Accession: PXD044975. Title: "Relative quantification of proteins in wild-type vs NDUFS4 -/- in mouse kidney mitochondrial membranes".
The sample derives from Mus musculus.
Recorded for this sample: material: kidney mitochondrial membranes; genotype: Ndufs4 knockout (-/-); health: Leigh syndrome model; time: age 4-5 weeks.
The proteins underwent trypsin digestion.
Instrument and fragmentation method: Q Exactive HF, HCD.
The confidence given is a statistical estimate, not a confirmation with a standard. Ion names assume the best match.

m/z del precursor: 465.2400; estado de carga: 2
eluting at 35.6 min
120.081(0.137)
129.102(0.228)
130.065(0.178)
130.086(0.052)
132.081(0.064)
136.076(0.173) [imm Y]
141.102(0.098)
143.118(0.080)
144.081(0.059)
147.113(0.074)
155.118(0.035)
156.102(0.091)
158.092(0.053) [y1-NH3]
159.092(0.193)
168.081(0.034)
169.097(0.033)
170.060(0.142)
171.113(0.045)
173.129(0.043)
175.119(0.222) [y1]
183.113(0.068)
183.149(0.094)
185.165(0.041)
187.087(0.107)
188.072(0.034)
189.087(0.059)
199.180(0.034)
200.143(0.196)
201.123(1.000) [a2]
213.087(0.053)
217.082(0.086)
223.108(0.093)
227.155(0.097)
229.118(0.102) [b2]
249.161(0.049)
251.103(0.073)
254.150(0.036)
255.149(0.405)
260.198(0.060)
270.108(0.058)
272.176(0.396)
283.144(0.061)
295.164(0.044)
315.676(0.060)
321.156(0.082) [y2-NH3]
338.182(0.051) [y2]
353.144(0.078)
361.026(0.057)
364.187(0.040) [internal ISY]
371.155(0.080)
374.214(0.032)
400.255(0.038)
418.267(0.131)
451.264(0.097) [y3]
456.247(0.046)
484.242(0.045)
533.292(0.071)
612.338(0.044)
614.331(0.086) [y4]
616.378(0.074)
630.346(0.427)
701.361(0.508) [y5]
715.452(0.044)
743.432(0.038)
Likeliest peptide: DISYLYR (doubtful, 35%) or SLYDYLR (doubtful, 35%) or none of these (doubtful, 30%)
More than one peptide fits the precursor and some of the fragments.
Neutral mass: 928.465 Da